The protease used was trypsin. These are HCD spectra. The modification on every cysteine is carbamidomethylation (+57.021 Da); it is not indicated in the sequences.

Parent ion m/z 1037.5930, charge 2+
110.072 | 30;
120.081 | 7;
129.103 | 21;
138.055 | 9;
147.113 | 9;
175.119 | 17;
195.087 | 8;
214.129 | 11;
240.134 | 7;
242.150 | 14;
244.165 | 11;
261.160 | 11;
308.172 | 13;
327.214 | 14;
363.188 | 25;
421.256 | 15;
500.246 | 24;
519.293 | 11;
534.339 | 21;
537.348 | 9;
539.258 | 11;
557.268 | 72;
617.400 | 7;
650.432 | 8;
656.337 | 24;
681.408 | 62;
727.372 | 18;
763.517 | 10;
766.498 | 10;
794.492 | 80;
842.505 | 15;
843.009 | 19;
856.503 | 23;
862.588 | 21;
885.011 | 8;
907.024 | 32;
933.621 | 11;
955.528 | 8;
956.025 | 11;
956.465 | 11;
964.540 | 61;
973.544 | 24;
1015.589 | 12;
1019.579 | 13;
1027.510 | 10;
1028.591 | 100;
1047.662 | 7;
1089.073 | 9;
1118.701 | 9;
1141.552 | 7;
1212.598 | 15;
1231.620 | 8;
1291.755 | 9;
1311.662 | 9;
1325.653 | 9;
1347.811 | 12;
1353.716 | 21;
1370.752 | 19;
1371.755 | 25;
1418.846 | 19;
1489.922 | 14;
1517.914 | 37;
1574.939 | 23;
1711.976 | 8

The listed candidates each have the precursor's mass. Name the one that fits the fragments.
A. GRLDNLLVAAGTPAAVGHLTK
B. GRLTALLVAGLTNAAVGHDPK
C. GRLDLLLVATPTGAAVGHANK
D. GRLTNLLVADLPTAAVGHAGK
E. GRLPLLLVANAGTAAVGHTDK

Selected: E, GRLPLLLVANAGTAAVGHTDK.

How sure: 99%
Peak assignments:
* 110.072 = H immonium
* 129.103 = y1-18
* 147.113 = y1
* 195.087 = int GH
* 214.129 = b2
* 242.150 = int AAV
* 327.214 = b3
* 363.188 = y3
* 500.246 = y4
* 537.348 = b5
* 539.258 = y5-18
* 557.268 = y5
* 650.432 = b6
* 656.337 = y6
* 727.372 = y7
* 763.517 = b7
* 856.503 = b18^2
* 862.588 = b8
* 907.024 = b19^2
* 933.621 = b9
* 955.528 = b20-18^2
* 956.025 = b20-17^2
* 956.465 = y10
* 964.540 = b20^2
* 1027.510 = y11
* 1028.591 = precursor-18^2
* 1047.662 = b10
* 1118.701 = b11
* 1141.552 = y12
* 1212.598 = y13
* 1311.662 = y14
* 1347.811 = b14
* 1418.846 = b15
* 1489.922 = a16
* 1517.914 = b16
* 1574.939 = b17
* 1711.976 = b18